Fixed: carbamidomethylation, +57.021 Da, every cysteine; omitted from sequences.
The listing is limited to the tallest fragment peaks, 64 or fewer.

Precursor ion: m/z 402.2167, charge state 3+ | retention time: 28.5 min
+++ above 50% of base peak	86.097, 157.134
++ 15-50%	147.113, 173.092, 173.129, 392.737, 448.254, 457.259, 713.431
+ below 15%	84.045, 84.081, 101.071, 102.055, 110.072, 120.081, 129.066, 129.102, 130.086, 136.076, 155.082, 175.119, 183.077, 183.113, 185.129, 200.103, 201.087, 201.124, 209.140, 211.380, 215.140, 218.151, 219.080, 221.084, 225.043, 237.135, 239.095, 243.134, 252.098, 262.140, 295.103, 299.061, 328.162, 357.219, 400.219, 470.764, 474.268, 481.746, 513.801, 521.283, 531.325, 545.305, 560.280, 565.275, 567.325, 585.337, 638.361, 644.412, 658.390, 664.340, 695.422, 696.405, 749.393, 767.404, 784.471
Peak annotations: y1 +K (147.113), y2 +A (218.151), y5 +AGQ (474.268), y6 +A (545.305), y7 +I (658.390), b2 +SL (201.124), b5 +GAA (400.219), y1-18 (129.102), y1-17 (130.086), b2-18 (183.113), a2 (173.129), GAA internal (200.103), AAGQ internal (328.162), imm Q-17 (84.045), imm K-17 (84.081), imm L/I (86.097), imm Q (101.071)
First choice: SLGAAM[Oxidation]IAAGQAK
Reliability: confident
Calculated monoisotopic mass: 1203.6282 Da
Intensity explained: 34%
Bonds covered: 7 of 12
Protein: Probable extra-cytoplasmic solute receptor,putative component of transport system, tripartite tricarboxylate transport (TTT) family (H16_A3718, Q0K5E7)
Location: 51-63
Neutral mass: 1203.628 Da
Order not shown by the fragments: S1-L2, G3-A5, A9-Q11

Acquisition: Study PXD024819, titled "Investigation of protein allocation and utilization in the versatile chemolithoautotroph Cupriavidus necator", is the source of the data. Sampled organism(s): Cupriavidus necator H16. Recorded for this sample: strain: H16 (DSM 428); genome: GCA_000009285.2; material: whole cells; setting: chemostat steady state; medium: minimal medium, ammonium limitation (fructose carbon source); dilution rate: 0.20 per hour. Protease: trypsin. Data were collected with HCD fragmentation on Q Exactive HF.